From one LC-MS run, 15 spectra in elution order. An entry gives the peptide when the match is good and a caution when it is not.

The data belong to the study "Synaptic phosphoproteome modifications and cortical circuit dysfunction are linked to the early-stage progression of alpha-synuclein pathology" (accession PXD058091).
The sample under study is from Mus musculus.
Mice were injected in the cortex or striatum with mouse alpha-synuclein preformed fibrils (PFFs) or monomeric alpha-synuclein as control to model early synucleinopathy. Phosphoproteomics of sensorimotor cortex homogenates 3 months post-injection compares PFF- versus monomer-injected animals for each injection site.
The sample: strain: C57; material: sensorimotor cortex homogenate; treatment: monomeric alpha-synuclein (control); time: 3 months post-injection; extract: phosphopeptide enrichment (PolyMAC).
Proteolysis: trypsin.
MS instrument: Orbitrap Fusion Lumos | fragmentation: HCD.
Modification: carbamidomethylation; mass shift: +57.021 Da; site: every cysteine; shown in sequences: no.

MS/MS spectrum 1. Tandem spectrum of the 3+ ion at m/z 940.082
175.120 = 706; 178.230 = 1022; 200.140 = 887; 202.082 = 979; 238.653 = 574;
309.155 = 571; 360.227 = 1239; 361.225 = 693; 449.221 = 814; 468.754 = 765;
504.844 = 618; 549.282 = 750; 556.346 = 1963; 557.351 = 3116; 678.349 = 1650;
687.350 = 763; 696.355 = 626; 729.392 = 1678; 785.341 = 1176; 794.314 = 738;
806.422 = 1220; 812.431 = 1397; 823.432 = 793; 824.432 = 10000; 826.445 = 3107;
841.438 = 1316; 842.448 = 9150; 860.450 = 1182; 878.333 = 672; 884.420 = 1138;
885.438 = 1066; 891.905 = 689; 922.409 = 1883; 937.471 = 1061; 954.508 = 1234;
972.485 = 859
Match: SNS[Phospho]PENRVPTQQSEDDQPPEEAKR
P(correct): 0.25
Other contenders: SNSPENRVPTQQS[Phospho]EDDQPPEEAKR 0.25; SNSPENRVPT[Phospho]QQSEDDQPPEEAKR 0.10; something unlisted 0.40
Neutral mass: 2817.224 Da
Peaks accounted for (best match): {"826.445": "y7", "729.392": "y6", "954.508": "y8", "937.471": "y8-NH3", "202.082": "b2", "468.754": "y8-H2O^2", "175.120": "y1"}

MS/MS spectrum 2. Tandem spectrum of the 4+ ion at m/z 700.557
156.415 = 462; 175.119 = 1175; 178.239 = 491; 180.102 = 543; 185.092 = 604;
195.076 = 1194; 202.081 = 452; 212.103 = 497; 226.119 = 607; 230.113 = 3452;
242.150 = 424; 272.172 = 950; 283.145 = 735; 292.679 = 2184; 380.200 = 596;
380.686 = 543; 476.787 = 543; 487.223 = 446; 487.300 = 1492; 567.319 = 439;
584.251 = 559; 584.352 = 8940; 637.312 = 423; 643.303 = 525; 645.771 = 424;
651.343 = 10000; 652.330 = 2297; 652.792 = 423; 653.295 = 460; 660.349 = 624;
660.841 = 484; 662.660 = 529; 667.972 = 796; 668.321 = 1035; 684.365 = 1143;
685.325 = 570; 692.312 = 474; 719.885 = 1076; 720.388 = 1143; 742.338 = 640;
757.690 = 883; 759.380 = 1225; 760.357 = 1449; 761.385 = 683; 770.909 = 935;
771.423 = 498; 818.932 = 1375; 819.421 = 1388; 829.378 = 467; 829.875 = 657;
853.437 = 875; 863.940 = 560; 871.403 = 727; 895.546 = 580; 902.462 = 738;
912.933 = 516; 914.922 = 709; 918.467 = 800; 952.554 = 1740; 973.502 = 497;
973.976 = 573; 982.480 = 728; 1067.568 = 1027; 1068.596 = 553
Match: TQNSCM[Oxidation]EES[Phospho]PTAGDKDGPTLPSKPR
P(correct): 0.95
Theoretical neutral mass: 2798.1888 Da | Bond coverage: 11 of 24 | Species: Mus musculus | Neutral mass: 2798.199 Da
Peaks accounted for: {"584.352": "y5", "230.113": "b2", "292.679": "y5^2", "952.554": "y9", "487.300": "y4", "818.932": "y16^2", "175.119": "y1", "720.388": "y14^2 13C", "684.365": "y13^2", "719.885": "y14^2", "1067.568": "y10", "272.172": "y2", "853.437": "y17-H3PO4^2", "982.480": "y19-H3PO4^2", "895.546": "y8", "476.787": "y9^2", "212.103": "b2-H2O", "567.319": "y5-NH3"}

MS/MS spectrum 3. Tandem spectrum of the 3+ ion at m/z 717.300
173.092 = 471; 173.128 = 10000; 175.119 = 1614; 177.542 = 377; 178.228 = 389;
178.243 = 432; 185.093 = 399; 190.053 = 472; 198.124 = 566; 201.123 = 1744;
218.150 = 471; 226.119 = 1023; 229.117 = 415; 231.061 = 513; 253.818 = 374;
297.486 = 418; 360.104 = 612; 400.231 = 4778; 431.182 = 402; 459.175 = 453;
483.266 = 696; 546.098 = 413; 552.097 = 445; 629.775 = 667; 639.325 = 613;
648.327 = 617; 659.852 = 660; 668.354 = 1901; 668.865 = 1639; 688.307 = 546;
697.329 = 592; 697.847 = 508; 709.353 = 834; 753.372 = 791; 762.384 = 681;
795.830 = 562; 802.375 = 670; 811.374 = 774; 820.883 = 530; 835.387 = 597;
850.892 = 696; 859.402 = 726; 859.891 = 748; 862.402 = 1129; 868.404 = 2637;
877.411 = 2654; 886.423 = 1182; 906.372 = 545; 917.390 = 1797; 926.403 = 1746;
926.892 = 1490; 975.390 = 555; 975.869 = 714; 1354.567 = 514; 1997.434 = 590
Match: SIDDEVVEQRSGS[Phospho]ST[Phospho]PQR
P(correct): 0.30
Other contenders: SIDDEVVEQRSGSS[Phospho]T[Phospho]PQR 0.25; SIDDEVVEQRS[Phospho]GSST[Phospho]PQR 0.25; something unlisted 0.20
Neutral mass: 2148.878 Da
Peaks accounted for (best match): {"173.128": "a2", "400.231": "y3", "926.403": "y16-H3PO4^2", "201.123": "b2", "175.119": "y1", "811.374": "y14-H3PO4^2", "483.266": "y4-H3PO4", "360.104": "DDE internal", "795.830": "y13^2", "975.390": "y16^2", "459.175": "DDEV internal", "431.182": "b4"}

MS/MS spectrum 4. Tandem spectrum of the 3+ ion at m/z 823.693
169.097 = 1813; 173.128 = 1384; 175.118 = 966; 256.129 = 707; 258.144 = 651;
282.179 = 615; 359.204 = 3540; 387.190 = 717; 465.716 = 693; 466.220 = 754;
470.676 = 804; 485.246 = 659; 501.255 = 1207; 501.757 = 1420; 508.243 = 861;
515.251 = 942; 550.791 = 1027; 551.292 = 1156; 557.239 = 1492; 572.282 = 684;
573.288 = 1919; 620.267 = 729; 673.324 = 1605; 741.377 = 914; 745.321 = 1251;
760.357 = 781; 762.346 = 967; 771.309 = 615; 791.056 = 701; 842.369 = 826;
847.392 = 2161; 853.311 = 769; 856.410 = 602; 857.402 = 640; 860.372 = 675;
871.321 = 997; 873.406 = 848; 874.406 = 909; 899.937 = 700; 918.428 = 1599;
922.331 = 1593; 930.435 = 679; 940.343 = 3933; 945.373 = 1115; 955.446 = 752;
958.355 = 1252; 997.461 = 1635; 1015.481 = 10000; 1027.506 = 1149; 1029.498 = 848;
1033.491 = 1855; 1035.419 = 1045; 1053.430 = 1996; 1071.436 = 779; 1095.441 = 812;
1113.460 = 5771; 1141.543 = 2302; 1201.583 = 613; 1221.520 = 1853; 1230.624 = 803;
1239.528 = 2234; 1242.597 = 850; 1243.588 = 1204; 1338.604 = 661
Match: ETRTS[Phospho]SESIVSVPASSTSGS[Phospho]PSR
P(correct): 0.35
Other contenders: ET[Phospho]RTSSESIVSVPASSTSGS[Phospho]PSR 0.20; ETRT[Phospho]SSESIVSVPASSTSGS[Phospho]PSR 0.20; ETRTSS[Phospho]ESIVSVPASSTSGS[Phospho]PSR 0.10
Species: Mus musculus | Neutral mass: 2468.057 Da
Peaks accounted for (best match): {"1015.481": "y11-H3PO4", "1113.460": "y11", "940.343": "b8-H2O", "359.204": "y3", "1239.528": "b11-H2O", "847.392": "y9-H3PO4", "1053.430": "b9-H2O", "169.097": "PA internal", "673.324": "y7-H3PO4", "918.428": "y10-H3PO4", "557.239": "y11^2", "958.355": "b8", "945.373": "y9", "871.321": "b7", "175.118": "y1", "508.243": "y11-H3PO4^2", "1095.441": "y11-H2O", "470.676": "b8-H2O^2", "760.357": "y8-H3PO4", "1071.436": "b9", "853.311": "b7-H2O", "620.267": "b11-H2O^2", "256.129": "PAS internal", "572.282": "y6-H3PO4", "860.372": "b8-H3PO4", "1338.604": "b12-H2O", "485.246": "y5-H3PO4", "771.309": "y7", "1201.583": "y13-H3PO4"}

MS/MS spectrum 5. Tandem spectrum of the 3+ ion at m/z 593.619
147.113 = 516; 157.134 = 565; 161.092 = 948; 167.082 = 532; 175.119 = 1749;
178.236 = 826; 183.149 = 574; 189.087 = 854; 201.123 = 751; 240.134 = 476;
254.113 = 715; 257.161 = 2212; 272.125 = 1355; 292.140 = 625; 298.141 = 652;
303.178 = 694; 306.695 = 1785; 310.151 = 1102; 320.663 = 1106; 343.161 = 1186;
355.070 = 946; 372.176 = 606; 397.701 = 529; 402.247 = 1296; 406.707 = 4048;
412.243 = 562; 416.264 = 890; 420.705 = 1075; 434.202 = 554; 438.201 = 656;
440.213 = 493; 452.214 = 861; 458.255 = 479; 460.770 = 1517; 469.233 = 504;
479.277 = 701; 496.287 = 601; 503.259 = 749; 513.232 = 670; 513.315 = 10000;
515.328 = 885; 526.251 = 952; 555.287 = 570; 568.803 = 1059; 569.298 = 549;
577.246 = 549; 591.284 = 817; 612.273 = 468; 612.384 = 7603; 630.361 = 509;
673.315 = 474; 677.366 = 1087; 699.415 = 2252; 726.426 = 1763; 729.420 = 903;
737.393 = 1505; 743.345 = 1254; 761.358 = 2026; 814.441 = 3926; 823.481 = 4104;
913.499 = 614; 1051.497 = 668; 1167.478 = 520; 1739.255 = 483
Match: TSTAPSS[Phospho]PGVDSVPLQR
P(correct): 0.85
Other contenders: TSTAPS[Phospho]SPGVDSVPLQR 0.05; TST[Phospho]APSSPGVDSVPLQR 0.05
Theoretical neutral mass: 1777.8248 Da | Bond coverage: 8 of 16 | Species: Mus musculus | Neutral mass: 1777.835 Da
Peaks accounted for (best match): {"513.315": "y4", "612.384": "y5", "814.441": "y7", "699.415": "y6", "257.161": "y4^2", "306.695": "y5^2", "175.119": "y1", "272.125": "b3-H2O", "343.161": "b4-H2O", "568.803": "y11-H3PO4^2", "161.092": "a2", "416.264": "y3", "189.087": "b2", "303.178": "y2", "496.287": "y4-NH3", "440.213": "b5-H2O"}

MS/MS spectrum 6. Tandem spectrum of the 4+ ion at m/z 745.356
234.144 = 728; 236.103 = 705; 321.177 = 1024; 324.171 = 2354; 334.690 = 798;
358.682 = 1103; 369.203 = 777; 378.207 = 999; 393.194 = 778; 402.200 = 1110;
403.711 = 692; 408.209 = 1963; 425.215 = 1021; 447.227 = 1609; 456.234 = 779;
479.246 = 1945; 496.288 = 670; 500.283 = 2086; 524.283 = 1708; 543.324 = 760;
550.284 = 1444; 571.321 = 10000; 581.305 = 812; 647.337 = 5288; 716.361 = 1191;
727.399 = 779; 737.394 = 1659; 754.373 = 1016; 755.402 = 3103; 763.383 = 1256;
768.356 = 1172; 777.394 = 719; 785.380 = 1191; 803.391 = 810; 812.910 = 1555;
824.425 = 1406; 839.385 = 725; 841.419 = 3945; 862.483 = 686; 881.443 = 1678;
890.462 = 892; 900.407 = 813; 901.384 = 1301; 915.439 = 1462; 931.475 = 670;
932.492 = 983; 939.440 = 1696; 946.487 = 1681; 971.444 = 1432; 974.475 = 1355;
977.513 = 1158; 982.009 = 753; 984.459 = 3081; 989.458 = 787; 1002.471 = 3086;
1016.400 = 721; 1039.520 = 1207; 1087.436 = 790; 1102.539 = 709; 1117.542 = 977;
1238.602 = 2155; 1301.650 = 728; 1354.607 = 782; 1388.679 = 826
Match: RLTEAPSCSVSISHVGPIADSS[Phospho]PAASSSK
P(correct): 0.95
Theoretical neutral mass: 2977.3852 Da | Bond coverage: 21 of 28 | Species: Mus musculus | Neutral mass: 2977.395 Da
Peaks accounted for: {"571.321": "b5", "647.337": "y7", "841.419": "b16^2", "755.402": "b7", "1002.471": "b9", "984.459": "b9-H2O", "324.171": "y7^2", "500.283": "b4", "408.209": "y4", "479.246": "y5", "939.440": "y19^2", "946.487": "b18^2", "881.443": "b17-NH3^2", "737.394": "b7-H2O", "812.910": "b15^2", "915.439": "b8", "550.284": "y6", "974.475": "a9", "763.383": "b14^2", "1039.520": "b20^2", "716.361": "y8-H3PO4", "402.200": "y9-H3PO4^2", "358.682": "y8-H3PO4^2", "321.177": "y3", "425.215": "SISH internal", "754.373": "b14-H2O^2", "378.207": "b7^2", "1117.542": "b22-H3PO4^2", "890.462": "y19-H3PO4^2", "1388.679": "b13", "803.391": "y9-H3PO4", "334.690": "b6^2", "1087.436": "y11", "989.458": "y11-H3PO4", "1354.607": "y14", "369.203": "b7-H2O^2", "543.324": "a5", "982.009": "b19^2", "1301.650": "b12", "234.144": "y2", "839.385": "y17^2", "1016.400": "y10", "1102.539": "y12-H3PO4"}

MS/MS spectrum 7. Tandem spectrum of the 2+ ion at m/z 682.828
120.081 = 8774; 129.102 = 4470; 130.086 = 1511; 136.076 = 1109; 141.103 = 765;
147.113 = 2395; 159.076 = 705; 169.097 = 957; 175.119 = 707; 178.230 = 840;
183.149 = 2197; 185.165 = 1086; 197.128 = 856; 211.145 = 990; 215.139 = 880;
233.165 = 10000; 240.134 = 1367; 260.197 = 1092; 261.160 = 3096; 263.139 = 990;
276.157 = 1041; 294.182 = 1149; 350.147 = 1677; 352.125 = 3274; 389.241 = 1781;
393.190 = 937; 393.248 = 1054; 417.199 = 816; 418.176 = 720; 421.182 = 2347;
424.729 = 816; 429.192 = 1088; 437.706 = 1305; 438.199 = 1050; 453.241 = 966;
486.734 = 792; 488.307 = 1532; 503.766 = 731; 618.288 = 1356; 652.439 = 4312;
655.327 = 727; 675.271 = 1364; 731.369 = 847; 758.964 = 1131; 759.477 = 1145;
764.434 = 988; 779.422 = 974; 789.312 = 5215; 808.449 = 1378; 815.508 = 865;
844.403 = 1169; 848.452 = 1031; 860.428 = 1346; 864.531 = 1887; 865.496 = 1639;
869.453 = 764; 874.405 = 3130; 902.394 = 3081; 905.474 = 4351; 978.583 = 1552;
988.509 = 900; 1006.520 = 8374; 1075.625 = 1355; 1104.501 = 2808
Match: FLTGS[Phospho]YQVLEK
P(correct): 0.99
Theoretical neutral mass: 1363.6425 Da | Bond coverage: 6 of 10 | Species: Mus musculus | Neutral mass: 1363.641 Da
Peaks accounted for: {"233.165": "a2", "120.081": "F immonium", "1006.520": "y9-H3PO4", "129.102": "y1-H2O", "905.474": "y8-H3PO4", "261.160": "b2", "1104.501": "y9", "147.113": "y1", "389.241": "y3", "488.307": "y4", "130.086": "y1-NH3", "136.076": "Y immonium", "276.157": "y2", "848.452": "y7-H3PO4", "779.422": "y6", "453.241": "y8-H3PO4^2", "215.139": "LT internal", "197.128": "LT-H2O internal", "424.729": "y7-H3PO4^2", "503.766": "y9-H3PO4^2", "159.076": "TG internal"}

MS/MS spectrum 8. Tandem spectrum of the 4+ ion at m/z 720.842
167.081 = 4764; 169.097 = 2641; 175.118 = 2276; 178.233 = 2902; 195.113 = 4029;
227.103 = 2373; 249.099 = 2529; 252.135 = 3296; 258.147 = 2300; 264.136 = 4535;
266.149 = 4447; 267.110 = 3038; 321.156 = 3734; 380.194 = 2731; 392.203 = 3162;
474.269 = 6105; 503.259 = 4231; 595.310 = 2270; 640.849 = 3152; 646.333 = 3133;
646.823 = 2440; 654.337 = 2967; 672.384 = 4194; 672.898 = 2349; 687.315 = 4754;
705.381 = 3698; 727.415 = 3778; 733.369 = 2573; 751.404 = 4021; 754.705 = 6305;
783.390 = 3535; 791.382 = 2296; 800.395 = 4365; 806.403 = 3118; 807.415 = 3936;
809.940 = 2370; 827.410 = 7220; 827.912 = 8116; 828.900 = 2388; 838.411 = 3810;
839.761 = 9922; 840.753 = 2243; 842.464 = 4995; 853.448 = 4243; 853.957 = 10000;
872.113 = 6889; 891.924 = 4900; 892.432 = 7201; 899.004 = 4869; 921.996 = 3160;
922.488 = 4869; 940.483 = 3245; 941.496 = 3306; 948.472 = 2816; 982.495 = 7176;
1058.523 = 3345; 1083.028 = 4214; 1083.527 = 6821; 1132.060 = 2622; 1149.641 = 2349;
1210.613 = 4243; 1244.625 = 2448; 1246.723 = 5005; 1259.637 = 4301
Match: ISS[Phospho]PPGPPGDLEDEEGLKHLQQEAEK
P(correct): 0.60
Other contenders: IS[Phospho]SPPGPPGDLEDEEGLKHLQQEAEK 0.25
Species: Mus musculus | Neutral mass: 2879.339 Da
Peaks accounted for (best match): {"827.912": "y14^2 13C", "827.410": "y14^2", "892.432": "y15^2 13C", "982.495": "y8", "1083.527": "y19^2 13C", "754.705": "y20^3", "891.924": "y15^2", "1083.028": "y19^2", "838.411": "y23^3", "705.381": "y12^2", "640.849": "y11^2", "948.472": "y16^2", "258.147": "y2-H2O"}

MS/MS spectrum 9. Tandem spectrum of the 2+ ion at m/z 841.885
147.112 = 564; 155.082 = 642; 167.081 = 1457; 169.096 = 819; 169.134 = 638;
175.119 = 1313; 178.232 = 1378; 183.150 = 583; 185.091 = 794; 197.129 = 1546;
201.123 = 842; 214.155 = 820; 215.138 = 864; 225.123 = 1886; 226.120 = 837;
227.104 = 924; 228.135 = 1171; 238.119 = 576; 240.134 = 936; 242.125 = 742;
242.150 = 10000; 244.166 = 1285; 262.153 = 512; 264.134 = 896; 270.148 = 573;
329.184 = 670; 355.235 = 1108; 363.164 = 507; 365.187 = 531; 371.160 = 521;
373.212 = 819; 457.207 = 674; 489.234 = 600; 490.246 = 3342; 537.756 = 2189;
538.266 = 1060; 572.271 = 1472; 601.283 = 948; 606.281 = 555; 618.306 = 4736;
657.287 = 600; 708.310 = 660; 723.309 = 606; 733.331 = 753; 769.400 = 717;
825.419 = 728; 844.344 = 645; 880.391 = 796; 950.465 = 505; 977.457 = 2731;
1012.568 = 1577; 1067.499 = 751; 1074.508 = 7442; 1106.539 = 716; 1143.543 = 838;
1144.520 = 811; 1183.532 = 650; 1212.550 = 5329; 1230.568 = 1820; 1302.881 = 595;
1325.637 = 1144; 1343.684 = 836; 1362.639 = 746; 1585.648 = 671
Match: LQISS[Phospho]PPFDQPMSR
P(correct): 0.95
Theoretical neutral mass: 1681.7535 Da | Bond coverage: 10 of 13 | Species: Mus musculus | Neutral mass: 1681.755 Da
Peaks accounted for: {"242.150": "b2", "1074.508": "y9", "618.306": "y5", "490.246": "y4", "977.457": "y8", "537.756": "y9^2", "225.123": "b2-NH3", "1230.568": "y11-H3PO4", "572.271": "y10-H3PO4^2", "175.119": "y1", "355.235": "b3", "601.283": "y5-NH3", "201.123": "IS internal", "1143.543": "y10-H3PO4", "226.120": "QP internal", "214.155": "a2", "880.391": "y7", "733.331": "y6", "457.207": "PPFD internal", "329.184": "QIS internal", "489.234": "y8^2", "262.153": "y2"}

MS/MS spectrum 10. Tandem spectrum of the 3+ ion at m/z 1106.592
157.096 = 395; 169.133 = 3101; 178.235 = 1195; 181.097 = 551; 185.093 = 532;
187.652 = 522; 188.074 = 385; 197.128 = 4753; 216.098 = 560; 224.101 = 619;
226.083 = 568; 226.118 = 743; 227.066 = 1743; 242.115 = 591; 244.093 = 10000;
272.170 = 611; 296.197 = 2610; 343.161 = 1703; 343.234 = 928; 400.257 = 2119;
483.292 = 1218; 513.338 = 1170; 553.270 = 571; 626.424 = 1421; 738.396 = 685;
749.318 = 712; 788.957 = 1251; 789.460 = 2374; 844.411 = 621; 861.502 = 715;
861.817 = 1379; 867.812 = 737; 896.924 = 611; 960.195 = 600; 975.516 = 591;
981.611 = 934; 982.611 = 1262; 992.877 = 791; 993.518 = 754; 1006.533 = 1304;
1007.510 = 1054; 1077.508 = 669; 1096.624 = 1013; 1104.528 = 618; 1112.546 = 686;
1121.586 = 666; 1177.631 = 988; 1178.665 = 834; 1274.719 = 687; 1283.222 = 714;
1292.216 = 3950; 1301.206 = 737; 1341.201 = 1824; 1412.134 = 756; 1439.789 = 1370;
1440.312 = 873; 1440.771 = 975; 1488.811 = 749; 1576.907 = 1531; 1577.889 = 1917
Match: DQVPVVPGSLKGQS[Phospho]PTAPGPTKDQGAVLLGPVK
P(correct): 0.75
Other contenders: DQVPVVPGSLKGQSPT[Phospho]APGPTKDQGAVLLGPVK 0.05; DQVPVVPGS[Phospho]LKGQSPTAPGPTKDQGAVLLGPVK 0.05
Species: Mus musculus | Neutral mass: 3316.754 Da
Peaks accounted for (best match): {"244.093": "b2", "296.197": "VPV internal", "789.460": "y16^2 13C", "400.257": "y4", "227.066": "b2-NH3", "343.161": "b3", "1576.907": "y16", "626.424": "y6", "1439.789": "y29^2", "788.957": "y16^2", "483.292": "PGSLK internal", "513.338": "y5", "981.611": "y10", "343.234": "y3", "226.118": "APG internal", "224.101": "PGS-H2O internal", "242.115": "PGS internal", "975.516": "b10-NH3", "226.083": "b2-H2O", "216.098": "a2"}

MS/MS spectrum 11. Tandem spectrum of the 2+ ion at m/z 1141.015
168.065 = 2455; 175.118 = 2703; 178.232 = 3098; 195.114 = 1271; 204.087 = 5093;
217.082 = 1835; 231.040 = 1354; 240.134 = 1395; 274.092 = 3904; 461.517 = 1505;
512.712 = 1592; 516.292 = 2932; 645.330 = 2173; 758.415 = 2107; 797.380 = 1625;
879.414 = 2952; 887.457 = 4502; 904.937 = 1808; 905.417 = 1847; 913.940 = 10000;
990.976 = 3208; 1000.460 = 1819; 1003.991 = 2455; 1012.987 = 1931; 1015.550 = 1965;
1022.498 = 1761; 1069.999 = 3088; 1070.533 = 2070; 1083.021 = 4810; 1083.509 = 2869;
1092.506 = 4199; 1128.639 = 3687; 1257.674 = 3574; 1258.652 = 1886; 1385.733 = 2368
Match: SAPTS[Phospho]PCDQELKELENNIR
P(correct): 0.90
Other contenders: SAPT[Phospho]SPCDQELKELENNIR 0.05
Theoretical neutral mass: 2280.0093 Da | Bond coverage: 9 of 18 | Species: Mus musculus | Neutral mass: 2280.015 Da
Peaks accounted for (best match): {"913.940": "y15-H3PO4^2", "887.457": "y7", "1128.639": "y9", "1257.674": "y10", "516.292": "y4", "175.118": "y1", "1385.733": "y11", "645.330": "y5", "758.415": "y6", "1015.550": "y8", "1012.987": "y17-H3PO4^2"}

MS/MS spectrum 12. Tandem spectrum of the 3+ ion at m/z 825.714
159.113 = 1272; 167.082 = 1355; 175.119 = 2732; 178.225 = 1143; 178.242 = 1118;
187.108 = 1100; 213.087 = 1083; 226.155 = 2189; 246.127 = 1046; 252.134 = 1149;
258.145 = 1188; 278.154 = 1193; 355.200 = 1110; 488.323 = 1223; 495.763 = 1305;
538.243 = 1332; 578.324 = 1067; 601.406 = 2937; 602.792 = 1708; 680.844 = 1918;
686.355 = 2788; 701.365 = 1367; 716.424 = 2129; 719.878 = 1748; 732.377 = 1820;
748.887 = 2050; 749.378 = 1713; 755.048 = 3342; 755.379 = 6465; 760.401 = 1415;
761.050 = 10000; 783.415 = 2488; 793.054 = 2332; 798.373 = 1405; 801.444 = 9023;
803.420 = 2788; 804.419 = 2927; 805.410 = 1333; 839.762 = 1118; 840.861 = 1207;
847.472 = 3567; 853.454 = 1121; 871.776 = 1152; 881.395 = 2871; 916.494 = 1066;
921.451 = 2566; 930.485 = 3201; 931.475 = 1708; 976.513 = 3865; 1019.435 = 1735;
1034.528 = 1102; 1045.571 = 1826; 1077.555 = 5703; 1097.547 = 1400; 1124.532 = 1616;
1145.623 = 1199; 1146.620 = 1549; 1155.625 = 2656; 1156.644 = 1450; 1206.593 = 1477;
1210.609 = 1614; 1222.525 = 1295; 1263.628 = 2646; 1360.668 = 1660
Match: TIRS[Phospho]PYT[Phospho]PDEPKEPIWVMR
P(correct): 0.55
Other contenders: T[Phospho]IRSPYT[Phospho]PDEPKEPIWVMR 0.10; TIRS[Phospho]PY[Phospho]TPDEPKEPIWVMR 0.10; T[Phospho]IRS[Phospho]PYTPDEPKEPIWVMR 0.05; something unlisted 0.20
Species: Mus musculus | Neutral mass: 2474.120 Da
Peaks accounted for (best match): {"801.444": "y6", "930.485": "y7", "881.395": "b7-H3PO4", "175.119": "y1", "1155.625": "y9", "793.054": "prec-H3PO4^3", "748.887": "y12^2", "538.243": "b4", "1222.525": "b10-H3PO4", "355.200": "EPK internal", "578.324": "y9^2"}

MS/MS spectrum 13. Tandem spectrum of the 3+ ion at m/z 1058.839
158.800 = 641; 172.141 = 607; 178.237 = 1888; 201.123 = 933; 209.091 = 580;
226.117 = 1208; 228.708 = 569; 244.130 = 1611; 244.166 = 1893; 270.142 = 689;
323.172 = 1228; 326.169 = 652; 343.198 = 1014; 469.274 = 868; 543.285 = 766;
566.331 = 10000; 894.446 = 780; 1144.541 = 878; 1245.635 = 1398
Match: DKVATLAEGKEWSLESSPAQNWT[Phospho]PPQPK
P(correct): 0.40
Other contenders: DKVATLAEGKEWSLESS[Phospho]PAQNWTPPQPK 0.10; something unlisted 0.50
Neutral mass: 3173.495 Da
Peaks accounted for (best match): {"566.331": "y5", "244.166": "y2", "244.130": "b2", "1245.635": "y11-H3PO4", "323.172": "PPQ internal", "226.117": "b2-H2O", "343.198": "b3", "201.123": "SL internal", "469.274": "y4", "326.169": "b3-NH3"}

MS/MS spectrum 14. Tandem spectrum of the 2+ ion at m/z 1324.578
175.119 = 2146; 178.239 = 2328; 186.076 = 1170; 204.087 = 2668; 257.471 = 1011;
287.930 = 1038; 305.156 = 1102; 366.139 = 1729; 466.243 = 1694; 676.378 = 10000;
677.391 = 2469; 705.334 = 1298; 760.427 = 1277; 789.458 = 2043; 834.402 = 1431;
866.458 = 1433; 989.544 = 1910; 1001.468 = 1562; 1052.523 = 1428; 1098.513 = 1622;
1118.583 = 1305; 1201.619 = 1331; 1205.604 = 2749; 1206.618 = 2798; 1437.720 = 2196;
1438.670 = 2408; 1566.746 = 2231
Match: LS[Phospho]YAS[Phospho]AESLETMSEAELPLGFSR
P(correct): 0.25
Other contenders: LS[Phospho]YASAES[Phospho]LETMSEAELPLGFSR 0.20; LSYAS[Phospho]AES[Phospho]LETMSEAELPLGFSR 0.15; LS[Phospho]Y[Phospho]ASAESLETMSEAELPLGFSR 0.10; something unlisted 0.30
Neutral mass: 2647.141 Da
Peaks accounted for (best match): {"676.378": "y6", "1206.618": "y11 13C", "1205.604": "y11", "1566.746": "y14", "1437.720": "y13", "175.119": "y1", "789.458": "y7", "989.544": "y9", "466.243": "y4", "1118.583": "y10"}

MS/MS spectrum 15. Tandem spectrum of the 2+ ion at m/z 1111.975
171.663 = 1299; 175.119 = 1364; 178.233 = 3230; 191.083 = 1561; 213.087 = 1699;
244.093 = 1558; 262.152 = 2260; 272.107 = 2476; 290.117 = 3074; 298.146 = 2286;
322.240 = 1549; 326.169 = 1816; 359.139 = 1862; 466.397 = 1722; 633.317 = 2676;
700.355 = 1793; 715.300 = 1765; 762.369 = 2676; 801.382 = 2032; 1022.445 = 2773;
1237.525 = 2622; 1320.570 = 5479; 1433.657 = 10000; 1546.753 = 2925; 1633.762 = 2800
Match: AMSMASILT[Phospho]NTMEELEESR
P(correct): 0.75
Other contenders: AMSMASILTNT[Phospho]MEELEESR 0.25
Species: Mus musculus | Neutral mass: 2221.935 Da
Peaks accounted for (best match): {"1433.657": "y12-H3PO4", "1320.570": "y11-H3PO4", "290.117": "b3", "1546.753": "y13-H3PO4", "1633.762": "y14-H3PO4", "1022.445": "y8", "633.317": "y5", "762.369": "y6", "1237.525": "y10", "272.107": "b3-H2O", "262.152": "y2", "175.119": "y1"}